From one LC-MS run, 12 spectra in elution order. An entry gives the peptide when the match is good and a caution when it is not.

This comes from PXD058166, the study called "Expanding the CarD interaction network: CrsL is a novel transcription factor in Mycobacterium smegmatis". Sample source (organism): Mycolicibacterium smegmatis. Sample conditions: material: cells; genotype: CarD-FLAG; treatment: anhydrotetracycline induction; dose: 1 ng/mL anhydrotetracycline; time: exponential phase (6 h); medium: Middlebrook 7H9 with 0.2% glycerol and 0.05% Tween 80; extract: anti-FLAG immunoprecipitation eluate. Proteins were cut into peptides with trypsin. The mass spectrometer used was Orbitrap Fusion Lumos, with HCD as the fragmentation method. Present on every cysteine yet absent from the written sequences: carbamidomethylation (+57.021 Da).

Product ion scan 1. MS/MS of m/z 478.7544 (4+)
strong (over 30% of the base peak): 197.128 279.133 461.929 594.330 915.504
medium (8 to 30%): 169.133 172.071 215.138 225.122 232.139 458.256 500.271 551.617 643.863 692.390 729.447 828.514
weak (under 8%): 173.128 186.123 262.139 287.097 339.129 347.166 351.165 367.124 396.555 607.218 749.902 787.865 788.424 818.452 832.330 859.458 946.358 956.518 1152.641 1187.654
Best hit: ELGNDPVSGKPMVIKDGR
Estimated probability: 0.90
Other candidates: -
Molecular formula: C81H138N24O27S
Mass error: +0.1 ppm
Cleavages seen: 8 of 17
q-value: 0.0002
Source protein: DNA topoisomerase 1 (topA, A0R5D9)
Fragment assignments: {"int. PV-CO": 169.133, "int. GN": 172.071, "int. GK": 186.123, "int. PV": 197.128, "a(2)": 215.138, "b(2)-H2O": 225.122, "y(2)": 232.139, "int. GND": 287.097, "y(3)": 347.166, "y(11)³⁺": 396.555, "y(8)²⁺": 458.256, "y(13)³⁺": 461.929, "y(14)³⁺": 500.271, "y(11)²⁺": 594.330, "y(12)²⁺": 643.863, "y(13)²⁺": 692.390, "y(14)²⁺": 749.902, "y(7)": 818.452, "y(8)": 915.504, "y(11)": 1187.654}

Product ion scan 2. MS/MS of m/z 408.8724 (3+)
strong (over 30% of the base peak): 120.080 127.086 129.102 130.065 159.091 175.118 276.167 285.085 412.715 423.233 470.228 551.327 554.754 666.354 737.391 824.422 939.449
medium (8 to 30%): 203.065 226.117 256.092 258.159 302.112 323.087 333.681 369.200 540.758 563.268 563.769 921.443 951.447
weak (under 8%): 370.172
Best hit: VWDSADKFTR
Estimated probability: 0.99
Other candidates: -
Molecular formula: C55H81N15O17
Mass error: +1.5 ppm
Cleavages seen: 9 of 9
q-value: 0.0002
Source protein: Fatty acid synthase (MSMEI_4637, I7GCU8)
Fragment assignments: {"immonium F": 120.080, "immonium W": 159.091, "y(1)": 175.118, "int. DS": 203.065, "a(2)": 258.159, "y(2)": 276.167, "int. WD": 302.112, "y(5)²⁺": 333.681, "y(6)²⁺": 369.200, "y(7)²⁺": 412.715, "y(3)": 423.233, "y(8)²⁺": 470.228, "y(4)": 551.327, "y(9)-NH3²⁺": 554.754, "y(9)²⁺": 563.268, "y(9)²⁺ 13C": 563.769, "y(5)": 666.354, "y(6)": 737.391, "y(7)": 824.422, "y(8)-H2O": 921.443, "y(8)": 939.449}

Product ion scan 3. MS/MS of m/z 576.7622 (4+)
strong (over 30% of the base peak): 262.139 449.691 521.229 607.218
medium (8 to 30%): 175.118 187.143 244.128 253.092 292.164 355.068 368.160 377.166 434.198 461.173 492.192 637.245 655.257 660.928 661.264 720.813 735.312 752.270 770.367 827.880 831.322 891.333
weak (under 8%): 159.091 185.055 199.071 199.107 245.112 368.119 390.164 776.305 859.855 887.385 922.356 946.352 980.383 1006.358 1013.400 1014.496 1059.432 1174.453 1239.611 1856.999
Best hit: TIYEHDRVPAGWNDESGSDR
Estimated probability: 0.90
Other candidates: -
Molecular formula: C97H142N30O36
Mass error: -0.3 ppm
Cleavages seen: 7 of 19
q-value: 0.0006
Source protein: Fatty acid synthase (MSMEI_4637, I7GCU8)
Fragment assignments: {"immonium W": 159.091, "y(1)": 175.118, "a(2)": 187.143, "y(4)": 434.198, "y(5)": 521.229, "b(13)²⁺": 770.367, "b(14)²⁺": 827.880, "b(8)": 1014.496, "b(11)": 1239.611}

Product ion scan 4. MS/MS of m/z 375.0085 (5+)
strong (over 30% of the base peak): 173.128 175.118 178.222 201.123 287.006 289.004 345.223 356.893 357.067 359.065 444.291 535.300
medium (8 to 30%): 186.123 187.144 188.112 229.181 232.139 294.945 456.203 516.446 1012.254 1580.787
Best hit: TVEVHVHPDDLGKVIGR
Estimated probability: 0.90
Other candidates: -
Molecular formula: C82H135N25O25
Mass error: +0.0 ppm
Cleavages seen: 6 of 16
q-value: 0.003
Source protein: RNA-binding protein KhpA (khpA, I7FJ98)
Fragment assignments: {"a(2)": 173.128, "y(1)": 175.118, "b(2)": 201.123, "y(2)": 232.139, "y(3)": 345.223, "y(4)": 444.291, "y(10)²⁺": 535.300}

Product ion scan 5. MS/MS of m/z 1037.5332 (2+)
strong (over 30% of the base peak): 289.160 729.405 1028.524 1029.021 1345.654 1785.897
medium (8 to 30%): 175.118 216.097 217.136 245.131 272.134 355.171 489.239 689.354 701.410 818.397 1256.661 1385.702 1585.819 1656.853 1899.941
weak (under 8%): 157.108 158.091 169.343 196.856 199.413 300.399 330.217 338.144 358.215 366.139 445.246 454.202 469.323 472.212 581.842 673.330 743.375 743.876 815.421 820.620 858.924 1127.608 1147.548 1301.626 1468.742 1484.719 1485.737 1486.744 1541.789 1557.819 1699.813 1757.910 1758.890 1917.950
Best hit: MLISQRPTLSEETVAENR
Estimated probability: 0.99
Other candidates: -
Molecular formula: C86H148N26O31S
Mass error: -0.3 ppm
Cleavages seen: 13 of 17
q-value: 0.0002
Source protein: DNA-directed RNA polymerase subunit alpha (rpoA, A0QSL8)
Fragment assignments: {"y(1)-H2O": 157.108, "y(1)-NH3": 158.091, "y(1)": 175.118, "int. SQ": 216.097, "a(2)": 217.136, "b(2)": 245.131, "y(2)-NH3": 272.134, "y(2)": 289.160, "a(3)": 330.217, "b(3)": 358.215, "b(4)": 445.246, "y(4)-NH3": 472.212, "y(4)": 489.239, "y(12)²⁺": 673.330, "y(6)": 689.354, "a(6)": 701.410, "b(6)": 729.405, "b(13)²⁺": 743.876, "y(7)": 818.397, "y(15)²⁺": 858.924, "parent-H2O²⁺": 1028.524, "parent-NH3²⁺": 1029.021, "b(10)": 1127.608, "y(10)": 1147.548, "b(11)": 1256.661, "y(12)": 1345.654, "b(12)": 1385.702, "b(13)-H2O": 1468.742, "y(13)-NH3": 1484.719, "b(13)": 1486.744, "a(14)": 1557.819, "b(14)": 1585.819, "b(15)": 1656.853, "y(15)-NH3": 1699.813, "a(16)": 1757.910, "b(16)": 1785.897, "b(17)": 1899.941}

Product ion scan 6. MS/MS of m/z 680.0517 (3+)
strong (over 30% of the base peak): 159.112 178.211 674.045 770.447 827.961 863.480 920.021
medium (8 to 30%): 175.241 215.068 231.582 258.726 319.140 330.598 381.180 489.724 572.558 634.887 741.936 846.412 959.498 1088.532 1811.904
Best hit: QALADGDVTALTRVPGIGKR
Estimated probability: 0.90
Other candidates: -
Molecular formula: C87H152N28O28
Mass error: +0.1 ppm
Cleavages seen: 6 of 19
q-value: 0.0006
Source protein: Holliday junction branch migration complex subunit RuvA (ruvA, A0QWH5)
Fragment assignments: {"y(12)²⁺": 634.887, "parent-H2O³⁺": 674.045, "y(14)²⁺": 741.936, "y(15)²⁺": 770.447, "y(16)²⁺": 827.961, "y(17)²⁺": 863.480, "y(18)²⁺": 920.021}

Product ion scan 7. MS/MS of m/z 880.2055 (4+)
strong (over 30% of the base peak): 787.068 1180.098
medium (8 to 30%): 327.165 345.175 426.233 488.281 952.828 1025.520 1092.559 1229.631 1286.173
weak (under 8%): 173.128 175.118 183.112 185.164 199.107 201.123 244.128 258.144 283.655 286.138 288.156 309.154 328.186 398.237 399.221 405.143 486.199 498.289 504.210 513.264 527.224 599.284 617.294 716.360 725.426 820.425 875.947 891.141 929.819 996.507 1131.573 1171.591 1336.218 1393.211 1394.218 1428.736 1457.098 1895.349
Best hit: SGVTVSMADVLVPPQKQEILERHEAEADAIER
Estimated probability: 0.90
Other candidates: -
Molecular formula: C150H249N43O52S
Mass error: +1.3 ppm
Cleavages seen: 12 of 31
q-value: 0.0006
Source protein: DNA-directed RNA polymerase subunit beta' (rpoC, A0QS66)
Fragment assignments: {"int. VT-CO": 173.128, "y(1)": 175.118, "int. VT-H2O": 183.112, "int. VT": 201.123, "b(3)": 244.128, "int. GVT": 258.144, "int. ADV": 286.138, "int. TVS": 288.156, "b(4)-H2O": 327.165, "int. DVL": 328.186, "b(4)": 345.175, "int. ADVL": 399.221, "int. SMAD": 405.143, "b(5)-H2O": 426.233, "y(4)": 488.281, "b(6)-H2O": 513.264, "y(20)³⁺": 787.068, "parent-NH3⁴⁺": 875.947, "y(25)³⁺": 952.828, "y(26)³⁺": 996.507, "y(27)³⁺": 1025.520, "y(19)²⁺": 1131.573, "y(20)-NH3²⁺": 1171.591, "y(20)²⁺": 1180.098, "y(21)²⁺": 1229.631, "y(22)²⁺": 1286.173, "y(24)²⁺": 1393.211, "y(25)²⁺": 1428.736}

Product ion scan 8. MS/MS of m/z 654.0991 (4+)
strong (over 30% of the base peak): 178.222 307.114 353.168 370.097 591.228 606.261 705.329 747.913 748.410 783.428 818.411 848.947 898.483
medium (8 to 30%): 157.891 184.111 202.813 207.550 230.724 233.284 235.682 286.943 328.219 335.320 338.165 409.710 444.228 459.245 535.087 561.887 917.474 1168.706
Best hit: HAPDANVLVMAAAVADFRPAHVAAAK
Estimated probability: 0.60
Other candidates: -
Fragment assignments: {"b(7)²⁺": 353.168, "b(8)²⁺": 409.710, "b(9)²⁺": 459.245, "b(6)": 606.261, "b(7)": 705.329, "y(15)²⁺": 747.913, "y(15)²⁺ 13C": 748.410, "y(16)²⁺": 783.428, "b(8)": 818.411, "y(17)²⁺": 848.947, "y(18)²⁺": 898.483, "b(9)": 917.474}

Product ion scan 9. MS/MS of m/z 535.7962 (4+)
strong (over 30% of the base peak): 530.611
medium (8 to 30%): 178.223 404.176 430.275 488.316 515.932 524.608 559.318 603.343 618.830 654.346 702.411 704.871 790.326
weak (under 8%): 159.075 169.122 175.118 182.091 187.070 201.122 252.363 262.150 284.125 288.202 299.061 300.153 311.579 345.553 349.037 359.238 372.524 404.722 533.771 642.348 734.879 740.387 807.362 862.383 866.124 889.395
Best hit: GELALKDAQAKVDELEAALR
Estimated probability: 0.90
Other candidates: -
Molecular formula: C92H158N26O32
Mass error: +1.0 ppm
Cleavages seen: 8 of 19
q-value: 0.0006
Fragment assignments: {"a(2)": 159.075, "y(1)": 175.118, "b(2)": 187.070, "y(2)": 288.202, "b(3)": 300.153, "y(3)": 359.238, "y(4)": 430.275, "y(5)": 559.318, "b(14)²⁺": 734.879}

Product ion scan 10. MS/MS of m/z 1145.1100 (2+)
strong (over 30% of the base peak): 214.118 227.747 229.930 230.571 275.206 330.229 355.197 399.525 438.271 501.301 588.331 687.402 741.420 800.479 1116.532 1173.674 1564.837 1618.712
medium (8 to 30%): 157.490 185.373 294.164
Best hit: LGVNVDQNFEPLYIVSPEKK
Estimated probability: 0.90
Other candidates: -
Molecular formula: C105H165N25O32
Mass error: +0.1 ppm
Cleavages seen: 6 of 19
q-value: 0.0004
Source protein: DNA topoisomerase 1 (topA, A0R5D9)
Fragment assignments: {"int. VN": 214.118, "y(2)": 275.206, "int. PEK": 355.197, "y(4)": 501.301, "y(5)": 588.331, "y(6)": 687.402, "y(7)": 800.479, "b(10)": 1116.532, "y(10)": 1173.674}

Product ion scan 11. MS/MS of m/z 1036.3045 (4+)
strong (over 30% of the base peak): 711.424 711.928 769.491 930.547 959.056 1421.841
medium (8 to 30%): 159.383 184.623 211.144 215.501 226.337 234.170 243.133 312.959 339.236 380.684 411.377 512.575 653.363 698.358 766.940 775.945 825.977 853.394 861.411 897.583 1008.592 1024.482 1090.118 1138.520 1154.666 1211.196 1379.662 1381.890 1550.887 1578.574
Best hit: ARQINDYYNQLGDGILEYVGPLVEPGLQEKPLSIALR
Estimated probability: 0.90
Other candidates: -
Molecular formula: C187H297N49O57
Mass error: +1.0 ppm
Cleavages seen: 14 of 36
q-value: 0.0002
Source protein: DNA-directed RNA polymerase subunit omega (rpoZ, A0QWT1)
Fragment assignments: {"int. PL": 211.144, "int. LE": 243.133, "int. KPL": 339.236, "int. PGLQEK": 653.363, "b(6)": 698.358, "y(13)²⁺": 711.424, "y(13)²⁺ 13C": 711.928, "y(14)-H2O²⁺": 766.940, "y(7)": 769.491, "y(14)²⁺": 775.945, "b(7)": 861.411, "y(8)": 897.583, "y(17)²⁺": 930.547, "y(18)²⁺": 959.056, "y(19)²⁺": 1008.592, "b(8)": 1024.482, "y(20)²⁺": 1090.118, "b(9)": 1138.520, "y(22)²⁺": 1211.196, "b(11)": 1379.662, "y(13)": 1421.841, "y(14)": 1550.887}

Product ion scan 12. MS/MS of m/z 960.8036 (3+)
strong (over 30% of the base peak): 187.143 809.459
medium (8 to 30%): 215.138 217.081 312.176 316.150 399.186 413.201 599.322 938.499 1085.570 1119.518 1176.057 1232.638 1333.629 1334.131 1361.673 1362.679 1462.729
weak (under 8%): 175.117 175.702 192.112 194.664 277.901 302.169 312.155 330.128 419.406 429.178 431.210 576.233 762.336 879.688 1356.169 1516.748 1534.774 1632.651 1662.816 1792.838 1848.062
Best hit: TISEVLDMSIEEATEFFEPISSIHR
Estimated probability: 0.99
Other candidates: -
Molecular formula: C127H198N30O44S
Mass error: -0.3 ppm
Cleavages seen: 15 of 24
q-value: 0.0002
Source protein: UvrABC system protein A (uvrA, A0QYW4)
Fragment assignments: {"y(1)": 175.117, "a(2)": 187.143, "b(2)": 215.138, "int. SE": 217.081, "b(3)": 302.169, "y(2)": 312.176, "int. SEV": 316.150, "int. EEA": 330.128, "b(4)-H2O": 413.201, "b(4)": 431.210, "y(5)": 599.322, "y(7)": 809.459, "y(8)": 938.499, "y(9)": 1085.570, "y(19)²⁺": 1119.518, "y(20)²⁺": 1176.057, "y(10)": 1232.638, "y(23)²⁺": 1333.629, "y(23)²⁺ 13C": 1334.131, "y(11)": 1361.673, "y(11) 13C": 1362.679, "y(12)": 1462.729, "y(14)": 1662.816}